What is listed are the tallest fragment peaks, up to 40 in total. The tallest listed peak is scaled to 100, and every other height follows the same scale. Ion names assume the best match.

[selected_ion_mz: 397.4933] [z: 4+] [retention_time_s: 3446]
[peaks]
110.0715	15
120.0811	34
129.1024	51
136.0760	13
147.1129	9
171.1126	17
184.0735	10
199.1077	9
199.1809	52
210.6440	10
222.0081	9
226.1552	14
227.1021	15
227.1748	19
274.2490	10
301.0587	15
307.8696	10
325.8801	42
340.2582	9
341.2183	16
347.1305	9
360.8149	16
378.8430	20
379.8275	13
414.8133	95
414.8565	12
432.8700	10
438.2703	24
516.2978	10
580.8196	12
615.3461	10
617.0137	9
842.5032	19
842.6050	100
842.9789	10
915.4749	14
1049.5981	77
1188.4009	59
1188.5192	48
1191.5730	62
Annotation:
  147.1129 y1
  341.2183 y3
  171.1126 y3^2
  438.2703 y4
  1049.5981 y9
  227.1748 b2
  340.2582 b3
  129.1024 y1-18
  226.1552 y2-18
  516.2978 y9-18^2
  615.3461 y11-18^2
  199.1809 a2
Suggested sequence: LLLPTPEEKKPPPK (prob. 90%)
Calculated mass: 1585.9443 Da | Error: -0.1 ppm | Backbone bonds with an ion: 6 of 13 | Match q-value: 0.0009 | Protein's organism: Homo sapiens | Order not fixed by the main ion series: P4-T5, P6-K10

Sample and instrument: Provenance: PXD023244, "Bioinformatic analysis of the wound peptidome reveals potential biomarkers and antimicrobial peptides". The material is from Homo sapiens. Was there a digestion step? No, the peptides were measured without protease treatment.